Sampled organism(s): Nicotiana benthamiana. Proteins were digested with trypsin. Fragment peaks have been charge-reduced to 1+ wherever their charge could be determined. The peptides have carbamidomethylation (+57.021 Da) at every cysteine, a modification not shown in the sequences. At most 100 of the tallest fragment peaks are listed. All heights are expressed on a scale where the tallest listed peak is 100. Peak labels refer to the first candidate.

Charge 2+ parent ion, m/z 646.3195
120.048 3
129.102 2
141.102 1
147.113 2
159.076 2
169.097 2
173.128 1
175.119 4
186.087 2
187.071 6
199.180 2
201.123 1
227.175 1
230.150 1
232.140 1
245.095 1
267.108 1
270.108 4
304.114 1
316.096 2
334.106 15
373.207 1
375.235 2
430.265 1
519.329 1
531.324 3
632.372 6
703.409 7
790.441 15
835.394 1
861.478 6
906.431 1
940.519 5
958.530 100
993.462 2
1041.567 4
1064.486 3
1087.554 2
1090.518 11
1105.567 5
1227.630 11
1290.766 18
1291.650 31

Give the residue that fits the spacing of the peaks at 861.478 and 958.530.
The separation is 97.052, consistent with proline (P) at residue mass 97.053.

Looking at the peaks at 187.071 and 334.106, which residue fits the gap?
The spacing comes out at 147.035. That corresponds to methionine (M) with oxidation, residue mass 147.035.

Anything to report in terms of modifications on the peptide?
Yes, the peptide has oxidation on M3.

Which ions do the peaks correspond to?
175.119 y1 +R; 375.235 y3 +SL; 531.324 y5 +GV; 632.372 y6 +T; 703.409 y7 +A; 790.441 y8 +S; 861.478 y9 +A; 958.530 y10 +P; 1105.567 y11 +M[+15.9949]; 187.071 b2 +DA; 334.106 b3 +M[+15.9949]; 940.519 y10-H2O; 1041.567 y11-CH4SO; 1087.554 y11-H2O; 270.108 b3-CH4SO; 316.096 b3-H2O; 159.076 a2; 141.102 int PA-CO; 169.097 int PA; 173.128 int SL-CO; 201.123 int SL; 245.095 int M[+15.9949]P

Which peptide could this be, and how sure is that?
DAM[+15.9949]PASATGVSLR - near certain, 99%

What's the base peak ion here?
Assignment for m/z 958.530: y10, i.e. the last 10 residues (PASATGVSLR), charge 1+.

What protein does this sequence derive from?
Uncharacterized protein isoform X1 (LOC107794822, A0A1S4A878, Nicotiana tabacum), residues 350 to 362.